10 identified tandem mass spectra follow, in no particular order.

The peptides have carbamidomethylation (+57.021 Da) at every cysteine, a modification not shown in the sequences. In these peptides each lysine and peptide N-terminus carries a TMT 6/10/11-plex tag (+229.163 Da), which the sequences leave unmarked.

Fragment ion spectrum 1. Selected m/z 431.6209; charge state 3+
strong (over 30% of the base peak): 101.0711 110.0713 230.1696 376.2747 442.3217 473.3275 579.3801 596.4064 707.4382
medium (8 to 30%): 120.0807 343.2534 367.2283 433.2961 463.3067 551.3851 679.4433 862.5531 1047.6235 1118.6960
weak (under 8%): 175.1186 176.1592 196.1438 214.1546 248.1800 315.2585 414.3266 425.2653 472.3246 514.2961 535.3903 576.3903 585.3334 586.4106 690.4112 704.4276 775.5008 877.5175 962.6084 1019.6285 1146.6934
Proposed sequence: LVHQLPK (99%)
Molecular formula: C55[13C]8H107N13[15N]2O13 | Precursor neutral mass: 1291.841 Da
Fragment assignments: y1 = 376.27; y2 = 473.33; y3 = 586.41; b1 = 343.25; b2 = 442.32; b3 = 579.38; b4 = 707.44; b4-NH3 = 690.41; a1 = 315.26; a2 = 414.33; a3 = 551.39; a4 = 679.44; Imm-Q = 101.07; Imm-H = 110.07; cleaved tag = 230.17

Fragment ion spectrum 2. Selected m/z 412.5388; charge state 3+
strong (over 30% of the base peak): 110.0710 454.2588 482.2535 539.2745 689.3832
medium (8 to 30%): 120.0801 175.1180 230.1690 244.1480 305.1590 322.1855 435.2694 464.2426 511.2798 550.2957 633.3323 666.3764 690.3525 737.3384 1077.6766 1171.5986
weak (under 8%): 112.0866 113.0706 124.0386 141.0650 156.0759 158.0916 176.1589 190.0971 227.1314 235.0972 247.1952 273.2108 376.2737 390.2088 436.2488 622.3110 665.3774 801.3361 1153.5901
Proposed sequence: DHGM[+15.9949]DIFR (99%)
Molecular formula: C50[13C]4H83N14[15N]O16S | Precursor neutral mass: 1234.595 Da
Fragment assignments: y1 = 175.12; y2 = 322.19; y3 = 435.27; y4 = 550.30; b2 = 482.25; b3 = 539.27; b5 = 801.34; y1-NH3 = 158.09; y2-NH3 = 305.16; y5-CH4SO = 633.33; y6-CH4SO = 690.35; b2-H2O = 464.24; b4-CH4SO = 622.31; b5-CH4SO = 737.34; a2 = 454.26; a3 = 511.28; Imm-H = 110.07; Imm-R-NH3 = 112.09; Imm-F = 120.08; cleaved tag = 230.17

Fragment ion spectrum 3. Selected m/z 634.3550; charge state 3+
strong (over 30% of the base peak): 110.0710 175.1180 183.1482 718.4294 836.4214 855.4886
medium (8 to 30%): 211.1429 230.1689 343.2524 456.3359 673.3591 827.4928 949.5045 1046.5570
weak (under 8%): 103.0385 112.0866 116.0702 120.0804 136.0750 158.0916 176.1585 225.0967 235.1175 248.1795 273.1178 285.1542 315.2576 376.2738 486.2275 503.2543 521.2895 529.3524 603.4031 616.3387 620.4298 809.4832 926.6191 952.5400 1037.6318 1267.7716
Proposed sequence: LLFDHPLYGLNVDR (99%)
Molecular formula: C86[13C]4H138N21[15N]O23 | Precursor neutral mass: 1900.043 Da
Fragment assignments: y1 = 175.12; y4 = 503.25; y5 = 616.34; y6 = 673.36; y7 = 836.42; y8 = 949.50; y9 = 1046.56; b1 = 343.25; b2 = 456.34; b3 = 603.40; b4 = 718.43; b5 = 855.49; b6 = 952.54; y1-NH3 = 158.09; y2-NH3 = 273.12; y4-NH3 = 486.23; a1 = 315.26; a5 = 827.49; internal PL-CO = 183.15; internal PL = 211.14; internal HP = 235.12; internal GLN = 285.15; Imm-H = 110.07; Imm-R-NH3 = 112.09; Imm-F = 120.08; Imm-Y = 136.08; cleaved tag = 230.17

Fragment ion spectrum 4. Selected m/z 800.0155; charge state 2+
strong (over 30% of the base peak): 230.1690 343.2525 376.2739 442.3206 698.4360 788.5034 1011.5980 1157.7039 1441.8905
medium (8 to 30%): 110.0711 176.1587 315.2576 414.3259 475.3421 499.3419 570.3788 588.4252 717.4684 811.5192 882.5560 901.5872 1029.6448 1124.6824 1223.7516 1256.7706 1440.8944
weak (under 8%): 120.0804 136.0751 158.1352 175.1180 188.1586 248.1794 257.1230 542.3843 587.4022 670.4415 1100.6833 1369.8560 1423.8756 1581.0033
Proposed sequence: LVGAQIAELVK (99%)
Molecular formula: C68[13C]8H133N15[15N]2O19 | Precursor neutral mass: 1598.016 Da
Fragment assignments: y1 = 376.27; y2 = 475.34; y3 = 588.43; y4 = 717.47; y5 = 788.50; y6 = 901.59; y7 = 1029.64; y8 = 1100.68; y9 = 1157.70; y10 = 1256.77; b1 = 343.25; b2 = 442.32; b3 = 499.34; b4 = 570.38; b5 = 698.44; b6 = 811.52; b7 = 882.56; b8 = 1011.60; b9 = 1124.68; b10 = 1223.75; a1 = 315.26; a2 = 414.33; a4 = 542.38; a5 = 670.44; internal GAQ = 257.12; cleaved tag = 230.17

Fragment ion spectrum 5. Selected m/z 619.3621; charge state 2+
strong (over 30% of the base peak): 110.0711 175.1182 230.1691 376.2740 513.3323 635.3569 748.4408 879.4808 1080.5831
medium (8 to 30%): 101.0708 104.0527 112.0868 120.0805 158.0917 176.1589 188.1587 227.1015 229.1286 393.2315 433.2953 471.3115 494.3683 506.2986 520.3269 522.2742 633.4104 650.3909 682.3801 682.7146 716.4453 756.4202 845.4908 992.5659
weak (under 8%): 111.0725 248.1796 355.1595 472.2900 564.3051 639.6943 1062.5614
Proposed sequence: YELIMIAR (99%)
Molecular formula: C54[13C]4H97N12[15N]O14S | Precursor neutral mass: 1236.710 Da
Fragment assignments: y1 = 175.12; y6 = 716.45; y7 = 845.49; b1 = 393.23; b2 = 522.27; b3 = 635.36; b4 = 748.44; b5 = 879.48; b6 = 992.57; y1-NH3 = 158.09; y2-NH3 = 229.13; Imm-M = 104.05; Imm-R-NH3 = 112.09; cleaved tag = 230.17

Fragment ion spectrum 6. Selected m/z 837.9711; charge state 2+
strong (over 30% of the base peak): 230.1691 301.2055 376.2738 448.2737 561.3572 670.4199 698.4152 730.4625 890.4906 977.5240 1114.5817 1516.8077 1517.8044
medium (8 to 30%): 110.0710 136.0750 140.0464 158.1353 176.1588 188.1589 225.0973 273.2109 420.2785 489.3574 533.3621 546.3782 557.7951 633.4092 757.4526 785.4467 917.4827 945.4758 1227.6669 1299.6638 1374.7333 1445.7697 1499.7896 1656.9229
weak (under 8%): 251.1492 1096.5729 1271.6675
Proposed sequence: AFLHSCPSGLK (99%)
Molecular formula: C70[13C]8H125N17[15N]2O19S | Precursor neutral mass: 1673.928 Da
Fragment assignments: y1 = 376.27; y2 = 489.36; y3 = 546.38; y4 = 633.41; y5 = 730.46; y6 = 890.49; y7 = 977.52; y8 = 1114.58; y8^2+ = 557.80; y9 = 1227.67; y10 = 1374.73; b1 = 301.21; b2 = 448.27; b3 = 561.36; b4 = 698.42; b5 = 785.45; b6 = 945.48; b10 = 1299.66; y8-H2O = 1096.57; a1 = 273.21; a2 = 420.28; a3 = 533.36; a4 = 670.42; a5 = 757.45; a6 = 917.48; a10 = 1271.67; internal HS = 225.10; internal LH = 251.15; Imm-H = 110.07; cleaved tag = 230.17

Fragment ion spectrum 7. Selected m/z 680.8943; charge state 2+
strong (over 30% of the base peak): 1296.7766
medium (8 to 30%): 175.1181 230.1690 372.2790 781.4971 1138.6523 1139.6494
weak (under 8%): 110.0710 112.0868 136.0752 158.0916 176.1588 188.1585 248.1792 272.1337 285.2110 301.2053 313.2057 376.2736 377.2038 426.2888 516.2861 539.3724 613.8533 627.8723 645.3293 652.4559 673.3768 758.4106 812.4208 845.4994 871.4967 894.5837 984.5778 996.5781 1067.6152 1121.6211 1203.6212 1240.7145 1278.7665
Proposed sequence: M[+15.9949]ILLEINNR (90%)
Molecular formula: C56[13C]4H106N15[15N]O17S | Precursor neutral mass: 1359.774 Da
Fragment assignments: y1 = 175.12; y4 = 516.29; y5 = 645.33; y6 = 758.41; y7 = 871.50; y8 = 984.58; b1 = 377.20; b5 = 845.50; y1-NH3 = 158.09; y2-NH3 = 272.13; b2-CH4SO = 426.29; b3-CH4SO = 539.37; b4-CH4SO = 652.46; b5-CH4SO = 781.50; b6-CH4SO = 894.58; Imm-R-NH3 = 112.09; cleaved tag = 230.17

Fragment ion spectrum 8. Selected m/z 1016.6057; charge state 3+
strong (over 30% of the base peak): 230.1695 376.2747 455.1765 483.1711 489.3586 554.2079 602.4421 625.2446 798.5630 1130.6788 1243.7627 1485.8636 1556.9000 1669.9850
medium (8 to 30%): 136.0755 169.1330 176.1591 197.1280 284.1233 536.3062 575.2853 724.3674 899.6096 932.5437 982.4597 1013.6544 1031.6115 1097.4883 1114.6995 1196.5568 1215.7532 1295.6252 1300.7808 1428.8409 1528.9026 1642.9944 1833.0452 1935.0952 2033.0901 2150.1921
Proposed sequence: TEDKVVIGQGALYTTNTPVILK (99%)
Molecular formula: C130[13C]12H238N29[15N]3O40 | Precursor neutral mass: 3046.795 Da
Fragment assignments: y1 = 376.27; y2 = 489.36; y3 = 602.44; y5 = 798.56; y6 = 899.61; y7 = 1013.65; y8 = 1114.70; y9 = 1215.75; b3 = 575.29; b4 = 932.54; b5 = 1031.61; b6 = 1130.68; b7 = 1243.76; b8 = 1300.78; b9 = 1428.84; b10 = 1485.86; b11 = 1556.90; b12 = 1669.99; b13 = 1833.05; a11 = 1528.90; internal PV-CO = 169.13; internal PV = 197.13; Imm-Y = 136.08; cleaved tag = 230.17

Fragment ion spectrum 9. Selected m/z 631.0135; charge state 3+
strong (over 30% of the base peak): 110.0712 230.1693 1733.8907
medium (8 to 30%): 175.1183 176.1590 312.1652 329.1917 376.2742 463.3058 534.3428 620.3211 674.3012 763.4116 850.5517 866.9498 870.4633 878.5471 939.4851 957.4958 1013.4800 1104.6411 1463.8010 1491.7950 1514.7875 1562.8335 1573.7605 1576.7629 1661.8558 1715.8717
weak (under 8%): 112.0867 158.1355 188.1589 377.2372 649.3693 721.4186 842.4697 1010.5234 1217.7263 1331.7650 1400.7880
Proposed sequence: FGSKPEIGGCAPGR (99%)
Molecular formula: C77[13C]8H137N21[15N]2O23S | Precursor neutral mass: 1890.019 Da
Fragment assignments: y1 = 175.12; y3 = 329.19; y7 = 674.30; y10 = 1013.48; y13 = 1514.79; b1 = 377.24; b4 = 878.55; b6 = 1104.64; b7 = 1217.73; b9 = 1331.77; b10 = 1491.80; b11 = 1562.83; y3-NH3 = 312.17; a4 = 850.55; a10 = 1463.80; Imm-R-NH3 = 112.09; cleaved tag = 230.17

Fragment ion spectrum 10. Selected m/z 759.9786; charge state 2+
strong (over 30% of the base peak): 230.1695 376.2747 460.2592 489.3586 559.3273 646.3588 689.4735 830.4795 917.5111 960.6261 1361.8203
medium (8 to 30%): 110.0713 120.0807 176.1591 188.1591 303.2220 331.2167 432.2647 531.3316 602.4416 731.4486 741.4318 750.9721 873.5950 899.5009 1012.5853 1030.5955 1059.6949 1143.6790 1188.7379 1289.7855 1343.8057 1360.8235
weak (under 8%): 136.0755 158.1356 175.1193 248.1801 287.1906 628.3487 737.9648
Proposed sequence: TEVSLASLLK (99%)
Molecular formula: C63[13C]8H125N13[15N]2O20 | Precursor neutral mass: 1517.943 Da
Fragment assignments: y1 = 376.27; y2 = 489.36; y3 = 602.44; y4 = 689.47; y6 = 873.60; y7 = 960.63; y8 = 1059.69; y9 = 1188.74; b1 = 331.22; b2 = 460.26; b3 = 559.33; b4 = 646.36; b6 = 830.48; b7 = 917.51; b8 = 1030.60; b9 = 1143.68; b4-H2O = 628.35; b5-H2O = 741.43; b7-H2O = 899.50; b8-H2O = 1012.59; a1 = 303.22; a2 = 432.26; a3 = 531.33; precursor-H2O^2+ = 750.97; cleaved tag = 230.17

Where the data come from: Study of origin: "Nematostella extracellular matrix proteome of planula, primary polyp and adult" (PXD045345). Material from Nematostella vectensis was analysed. Protease: trypsin. The mass spectrometer was Q Exactive.